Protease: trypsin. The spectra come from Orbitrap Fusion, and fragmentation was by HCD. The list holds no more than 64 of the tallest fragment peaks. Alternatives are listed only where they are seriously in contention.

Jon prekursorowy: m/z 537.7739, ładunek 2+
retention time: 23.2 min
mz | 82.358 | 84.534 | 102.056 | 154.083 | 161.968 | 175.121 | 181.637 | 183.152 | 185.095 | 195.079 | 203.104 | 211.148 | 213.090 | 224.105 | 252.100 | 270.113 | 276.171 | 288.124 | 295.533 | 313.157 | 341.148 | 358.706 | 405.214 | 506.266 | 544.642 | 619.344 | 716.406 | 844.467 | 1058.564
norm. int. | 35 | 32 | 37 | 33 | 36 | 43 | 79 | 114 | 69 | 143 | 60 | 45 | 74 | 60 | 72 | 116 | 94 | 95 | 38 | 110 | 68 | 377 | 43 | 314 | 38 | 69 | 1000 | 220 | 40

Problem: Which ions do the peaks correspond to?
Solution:
102.06: a1
175.12: y1
183.15: PI-CO internal
203.10: a2
211.15: PI internal
213.09: b2-H2O
270.11: b3-H2O
276.17: y2
288.12: b3
341.15: b4-H2O
358.71: y6++
405.21: y3
506.27: y4
716.41: y6
844.47: y8

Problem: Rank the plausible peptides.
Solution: ETGAPITETR, 99%

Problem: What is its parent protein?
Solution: NADP-dependent malic enzyme 2 (NADP-ME2, Q9LYG3), residues 354 to 363.

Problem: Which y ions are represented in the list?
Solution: y1, y2, y3, y4, y6 and y8.

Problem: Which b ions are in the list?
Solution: b3.